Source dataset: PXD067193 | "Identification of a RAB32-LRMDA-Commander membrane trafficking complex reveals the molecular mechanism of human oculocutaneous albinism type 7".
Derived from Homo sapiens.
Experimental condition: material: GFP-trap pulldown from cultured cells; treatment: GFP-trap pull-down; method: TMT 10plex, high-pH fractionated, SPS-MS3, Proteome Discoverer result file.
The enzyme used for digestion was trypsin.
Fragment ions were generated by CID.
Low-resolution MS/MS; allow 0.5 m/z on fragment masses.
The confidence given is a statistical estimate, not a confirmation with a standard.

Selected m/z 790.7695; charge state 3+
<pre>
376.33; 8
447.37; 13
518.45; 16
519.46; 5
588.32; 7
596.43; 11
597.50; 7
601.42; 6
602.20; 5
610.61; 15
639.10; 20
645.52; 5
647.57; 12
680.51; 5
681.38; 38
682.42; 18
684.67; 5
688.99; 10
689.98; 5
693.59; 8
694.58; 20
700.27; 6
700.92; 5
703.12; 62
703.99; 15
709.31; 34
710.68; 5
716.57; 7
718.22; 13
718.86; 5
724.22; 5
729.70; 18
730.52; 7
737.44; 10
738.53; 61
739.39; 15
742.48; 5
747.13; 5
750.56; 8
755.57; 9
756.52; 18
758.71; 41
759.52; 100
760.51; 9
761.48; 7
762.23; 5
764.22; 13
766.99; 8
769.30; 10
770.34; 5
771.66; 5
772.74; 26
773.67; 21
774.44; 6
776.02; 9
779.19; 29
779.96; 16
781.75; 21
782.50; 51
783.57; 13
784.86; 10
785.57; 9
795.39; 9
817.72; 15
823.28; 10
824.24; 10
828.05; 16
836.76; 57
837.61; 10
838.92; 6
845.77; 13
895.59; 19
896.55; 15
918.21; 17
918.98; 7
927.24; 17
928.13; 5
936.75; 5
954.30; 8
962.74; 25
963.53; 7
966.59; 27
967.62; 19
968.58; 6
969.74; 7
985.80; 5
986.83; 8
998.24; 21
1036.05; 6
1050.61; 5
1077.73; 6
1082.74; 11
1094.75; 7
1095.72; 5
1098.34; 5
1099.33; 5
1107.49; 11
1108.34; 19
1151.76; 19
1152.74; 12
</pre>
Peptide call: (+229.16)-AVVTHSSGNHGQALTYAAK(+229.16)
Reliability: 99%
Modifications: a TMT 6/10/11-plex tag on the N-terminus and a TMT 6/10/11-plex tag on K19; Calculated mass: 2369.2857 Da; Precursor mass error: +0.4 ppm; Matched intensity: 42%; Bonds covered: 11 of 18; Source protein: Serine racemase (SRR, Q9GZT4); Residues: 78-96; Taxon: Homo sapiens; Residues the ladder does not order: A1-V3, T4-H5, S6-H10
Peak assignments: 376.33 = y1, 447.37 = y2, 518.45 = y3, 519.46 = y3 isotope, 610.61 = b10^2+, 639.10 = b11^2+, 681.38 = y4, 682.42 = y4 isotope, 703.12 = b12^2+, 737.44 = b5, 738.53 = b13^2+, 782.50 = y5, 783.57 = y5 isotope, 784.86 = precursor-H2O^3+, 817.72 = y14^2+, 836.76 = b15-H2O^2+, 845.77 = b15^2+, 895.59 = y6, 927.24 = b16^2+, 936.75 = y16^2+, 962.74 = b17^2+, 966.59 = y7, 967.62 = y7 isotope, 998.24 = b18^2+, 1094.75 = y8, 1095.72 = y8 isotope, 1151.76 = y9, 1152.74 = y9 isotope